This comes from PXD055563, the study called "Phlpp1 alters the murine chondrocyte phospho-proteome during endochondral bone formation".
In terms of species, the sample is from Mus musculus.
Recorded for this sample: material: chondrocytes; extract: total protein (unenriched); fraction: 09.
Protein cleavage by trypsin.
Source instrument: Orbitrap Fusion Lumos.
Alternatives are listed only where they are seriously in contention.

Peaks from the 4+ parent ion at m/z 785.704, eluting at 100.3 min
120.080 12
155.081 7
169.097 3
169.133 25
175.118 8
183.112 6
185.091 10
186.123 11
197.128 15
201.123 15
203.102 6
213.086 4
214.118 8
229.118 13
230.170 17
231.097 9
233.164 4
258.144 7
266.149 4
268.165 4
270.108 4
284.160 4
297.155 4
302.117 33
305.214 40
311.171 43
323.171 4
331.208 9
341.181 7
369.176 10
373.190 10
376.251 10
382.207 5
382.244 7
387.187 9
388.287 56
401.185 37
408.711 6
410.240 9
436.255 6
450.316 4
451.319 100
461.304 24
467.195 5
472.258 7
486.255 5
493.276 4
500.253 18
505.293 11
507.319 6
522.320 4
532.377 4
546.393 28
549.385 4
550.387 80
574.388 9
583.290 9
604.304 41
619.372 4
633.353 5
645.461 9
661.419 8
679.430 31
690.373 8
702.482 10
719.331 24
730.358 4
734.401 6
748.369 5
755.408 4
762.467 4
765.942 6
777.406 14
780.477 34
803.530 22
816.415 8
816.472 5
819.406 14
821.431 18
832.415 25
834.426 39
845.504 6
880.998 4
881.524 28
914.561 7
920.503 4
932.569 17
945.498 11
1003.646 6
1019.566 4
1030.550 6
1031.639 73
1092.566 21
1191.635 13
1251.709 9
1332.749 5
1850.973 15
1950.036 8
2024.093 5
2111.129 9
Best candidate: VETGVLK[TMTpro]P[Oxidation]GMVVTFAPVNVTTEVK[TMTpro], more likely than not; VETGVLK[TMTpro]PGM[Oxidation]VVTFAPVNVTTEVK[TMTpro], less likely
The site of the modification is ambiguous.
Species: Mus musculus
Peaks accounted for (first sequence): y1+ +K[TMTpro] at 451.32, y2+ +V at 550.39, y3+ +E at 679.43, y4+ +T at 780.48, y5+ +T at 881.52, b2+ +VE at 229.12, b4+ +TG at 387.19, b5+ +V at 486.26, b7+ +LK[TMTpro] at 1031.64, b10+ +P[Oxidation]GM at 1332.75, b12++ +VV at 765.94, b13++ +T at 816.47, y2-H2O+ at 532.38, y3-H2O+ at 661.42, y4-H2O+ at 762.47, b4-H2O+ at 369.18, b7-H2O++ at 507.32, b14-H2O++ at 881.00, a2+ at 201.12, a7+ at 1003.65, internal-TGV at 258.14, internal-APV at 268.17, internal-P[Oxidation]GM at 302.12, internal-PVN at 311.17, internal-APVN at 382.21, internal-P[Oxidation]GMV at 401.19, internal-PVNV at 410.24, internal-P[Oxidation]GMVV at 500.25, internal-VLK[TMTpro] at 645.46, internal-GVLK[TMTpro] at 702.48, imm(F) at 120.08, cleaved tag at 305.21